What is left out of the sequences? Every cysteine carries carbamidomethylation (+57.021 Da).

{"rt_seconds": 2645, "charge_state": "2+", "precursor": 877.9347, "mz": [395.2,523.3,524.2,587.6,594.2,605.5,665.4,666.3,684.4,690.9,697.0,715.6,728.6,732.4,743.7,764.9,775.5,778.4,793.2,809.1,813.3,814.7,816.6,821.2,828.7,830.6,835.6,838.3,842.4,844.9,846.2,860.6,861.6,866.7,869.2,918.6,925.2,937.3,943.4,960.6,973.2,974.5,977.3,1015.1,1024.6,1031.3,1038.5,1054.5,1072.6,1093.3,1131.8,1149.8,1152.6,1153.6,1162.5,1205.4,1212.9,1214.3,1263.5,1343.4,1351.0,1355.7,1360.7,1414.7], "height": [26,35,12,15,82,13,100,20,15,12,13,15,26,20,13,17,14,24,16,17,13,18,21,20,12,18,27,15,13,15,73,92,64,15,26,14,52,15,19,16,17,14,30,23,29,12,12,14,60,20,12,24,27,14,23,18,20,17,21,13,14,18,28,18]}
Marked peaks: y3 +GYR = 395.2 | y4 +Q = 523.3 | y5 +A = 594.2 | y6 +A = 665.4 | y7 +I = 778.4 | y11 = 1152.6 | y13 +DM[+15.9949] = 1414.7 | y16++ +VAV = 842.4 | b7 = 732.4 | b14 = 1360.7 | b11-H2O = 1072.6 | parent-H2O++ = 869.2 | y4 13C = 524.2 | y6 13C = 666.3 | y11 13C = 1153.6
Best candidate: AVAVDM[+15.9949]ESGTIAAQGYR (high)
Calculated monoisotopic mass: 1753.8305 Da | Cleavages seen: 9 of 16

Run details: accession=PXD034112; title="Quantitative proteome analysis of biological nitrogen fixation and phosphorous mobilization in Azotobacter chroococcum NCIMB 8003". Enzyme: trypsin. Fragment spectra were generated by CID and measured on Orbitrap Fusion. Low-resolution MS/MS; allow 0.5 m/z on fragment masses.